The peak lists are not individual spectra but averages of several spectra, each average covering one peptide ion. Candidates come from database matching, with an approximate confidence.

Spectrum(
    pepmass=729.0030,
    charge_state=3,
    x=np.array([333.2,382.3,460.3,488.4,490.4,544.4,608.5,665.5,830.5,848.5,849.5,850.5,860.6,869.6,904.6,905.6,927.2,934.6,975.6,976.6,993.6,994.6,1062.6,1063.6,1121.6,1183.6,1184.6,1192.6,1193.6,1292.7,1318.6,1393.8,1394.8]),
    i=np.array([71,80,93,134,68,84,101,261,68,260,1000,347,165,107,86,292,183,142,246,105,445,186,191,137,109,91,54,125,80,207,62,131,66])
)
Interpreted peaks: {"608.5": "y6+", "665.5": "y7+ +G", "849.5": "y9+ +PS", "993.6": "y11+ +GS", "848.5": "b8+", "905.6": "b9+ +G", "1121.6": "b11+ +SE", "1192.6": "b12+ +A", "830.5": "b8-H2O+", "1318.6": "b14-H2O+", "975.6": "y11-H2O+ or b10-NH3+", "850.5": "y9+ 13C", "994.6": "y11+ 13C"}
Best candidate: GGTHNSFFGSEAGSPSGASVFGK (90%)
Chemical formula: C95H137N27O33 | Calculated mass: 2183.9872 Da | Explained intensity: 61% | Bonds covered: 7 of 22 | Residues the ladder does not order: G1-F8, S10-E11, G13-S14, P15-S16, A18-K23

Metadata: Organism(s): Zea mays. MS/MS fragmentation: HCD. Fragments were measured at unit resolution, so match them within 0.5 m/z.